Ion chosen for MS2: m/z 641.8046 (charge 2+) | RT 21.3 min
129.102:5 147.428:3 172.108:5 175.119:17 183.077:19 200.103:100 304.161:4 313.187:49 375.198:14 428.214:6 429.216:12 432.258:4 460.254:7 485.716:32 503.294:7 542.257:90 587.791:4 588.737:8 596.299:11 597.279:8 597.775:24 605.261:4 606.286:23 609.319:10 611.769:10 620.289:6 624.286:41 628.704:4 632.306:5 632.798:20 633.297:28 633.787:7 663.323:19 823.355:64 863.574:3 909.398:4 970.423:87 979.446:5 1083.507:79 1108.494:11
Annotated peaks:
y1 +R	175.119
y2 +E	304.161
y3 +A	375.198
y4 +K	503.294
y5 +C(cam)	663.323
y6 +C(cam)	823.355
y7 +F	970.423
y7++	485.716
y8 +L	1083.507
y8++	542.257
y9++ +Q	606.286
b2 +AQ	200.103
b3 +L	313.187
b4 +F	460.254
b5 +C(cam)	620.289
b8 +C(cam)KA	979.446
b9 +E	1108.494
y9-H2O++	597.279
y9-NH3++	597.775
b2-NH3	183.077
a2	172.108
a4	432.258
parent-H2O++	632.798
parent-NH3++	633.297
Call: AQLFC(cam)C(cam)KAER, confident
PTMs: carbamidomethylation on C5 and carbamidomethylation on C6
Theoretical neutral mass: 1281.5958 Da
Error: -0.9 ppm
Explained intensity: 84%
Measured neutral mass: 1281.595 Da

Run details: The sample: run type: standard. Peptides were fragmented with HCD. The peptides are synthetic standards.